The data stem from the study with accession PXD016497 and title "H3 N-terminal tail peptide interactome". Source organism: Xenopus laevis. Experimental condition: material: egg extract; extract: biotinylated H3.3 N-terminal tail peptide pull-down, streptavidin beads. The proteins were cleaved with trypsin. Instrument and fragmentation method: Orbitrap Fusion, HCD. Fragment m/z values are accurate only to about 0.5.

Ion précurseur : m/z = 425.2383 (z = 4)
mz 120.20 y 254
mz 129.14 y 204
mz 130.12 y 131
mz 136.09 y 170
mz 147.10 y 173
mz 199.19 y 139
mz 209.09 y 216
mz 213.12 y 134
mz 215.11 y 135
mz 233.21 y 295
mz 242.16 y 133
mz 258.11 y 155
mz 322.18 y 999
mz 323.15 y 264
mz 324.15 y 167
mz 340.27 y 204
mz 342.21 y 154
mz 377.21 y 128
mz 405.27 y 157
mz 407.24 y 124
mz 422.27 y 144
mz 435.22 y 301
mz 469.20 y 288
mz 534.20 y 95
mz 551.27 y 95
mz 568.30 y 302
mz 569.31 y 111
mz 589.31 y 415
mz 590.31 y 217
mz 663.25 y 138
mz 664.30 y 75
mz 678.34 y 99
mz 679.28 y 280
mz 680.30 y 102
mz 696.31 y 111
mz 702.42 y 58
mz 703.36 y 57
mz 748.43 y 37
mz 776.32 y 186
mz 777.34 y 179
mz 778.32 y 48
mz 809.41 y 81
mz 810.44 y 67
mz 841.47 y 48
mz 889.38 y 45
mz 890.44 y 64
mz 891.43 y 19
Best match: LAHIPDEIIQVGHQK, confident, 99%
Modifications: none; Molecular formula: C76H124N22O22; Theoretical neutral mass: 1696.9261 Da; Bond coverage: 8 of 14; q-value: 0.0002; Residues whose order the peaks leave open: L1-H3, P5-E7, G12-Q14
Peaks accounted for: 147.10 (y1); 258.11 (y2-NH3); 322.18 (b3); 405.27 (y7^2); 407.24 (a4); 435.22 (b4); 469.20 (y4); 551.27 (y5-NH3); 568.30 (y5); 569.31 (y5+i); 678.34 (y6-H2O); 679.28 (y6-NH3); 680.30 (y6-NH3+i); 696.31 (y6); 776.32 (b7); 809.41 (y7); 889.38 (b8)